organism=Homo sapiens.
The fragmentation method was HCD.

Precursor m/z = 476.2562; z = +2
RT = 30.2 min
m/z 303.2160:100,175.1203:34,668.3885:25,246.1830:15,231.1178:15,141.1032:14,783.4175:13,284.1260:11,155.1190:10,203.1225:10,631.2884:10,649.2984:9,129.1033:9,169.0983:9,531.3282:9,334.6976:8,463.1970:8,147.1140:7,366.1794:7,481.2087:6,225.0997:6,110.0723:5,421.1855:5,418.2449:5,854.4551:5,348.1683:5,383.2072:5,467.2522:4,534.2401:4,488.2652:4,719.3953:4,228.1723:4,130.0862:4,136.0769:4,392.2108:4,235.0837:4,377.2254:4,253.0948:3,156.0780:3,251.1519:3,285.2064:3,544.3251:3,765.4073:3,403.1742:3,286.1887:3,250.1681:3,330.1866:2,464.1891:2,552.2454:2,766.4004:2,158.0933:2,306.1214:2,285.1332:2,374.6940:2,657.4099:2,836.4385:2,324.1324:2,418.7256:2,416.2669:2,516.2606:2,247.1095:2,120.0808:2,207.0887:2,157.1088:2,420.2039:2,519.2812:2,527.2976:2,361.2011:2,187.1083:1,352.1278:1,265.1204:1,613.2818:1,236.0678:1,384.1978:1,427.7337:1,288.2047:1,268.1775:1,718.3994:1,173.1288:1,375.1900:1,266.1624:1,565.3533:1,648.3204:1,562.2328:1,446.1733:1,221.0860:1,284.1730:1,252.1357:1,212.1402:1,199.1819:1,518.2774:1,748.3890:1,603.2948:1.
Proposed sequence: PAN[Deamidated]HLDKR
Assignment confidence: confident
Mods: deamidation on N3; Calculated mass: 950.4934 Da; Error: +4.7 ppm; Intensity explained: 64%; Taxon: Homo sapiens; Order not fixed by the main ion series: none
Fragment matches: 110.07 = imm(H), 141.10 = a(2), 157.11 = y(1)-H2O, 158.09 = y(1)-NH3, 169.10 = b(2), 175.12 = y(1), 225.10 = int. N[Deamidated]H-CO, 251.15 = int. HL, 253.09 = int. N[Deamidated]H, 284.13 = b(3), 285.21 = y(2)-H2O, 286.19 = y(2)-NH3, 303.22 = y(2), 324.13 = int. AN[Deamidated]H, 334.70 = y(5)^2, 366.18 = int. N[Deamidated]HL, 383.21 = y(6)-H2O^2, 392.21 = y(6)^2, 403.17 = b(4)-H2O, 418.24 = y(3), 418.73 = y(7)-H2O^2, 421.19 = b(4), 427.73 = y(7)^2, 467.25 = p-H2O^2, 481.21 = int. N[Deamidated]HLD, 516.26 = b(5)-H2O, 531.33 = y(4), 631.29 = b(6)-H2O, 649.30 = b(6), 668.39 = y(5), 765.41 = y(6)-H2O, 783.42 = y(6), 836.44 = y(7)-H2O, 854.46 = y(7)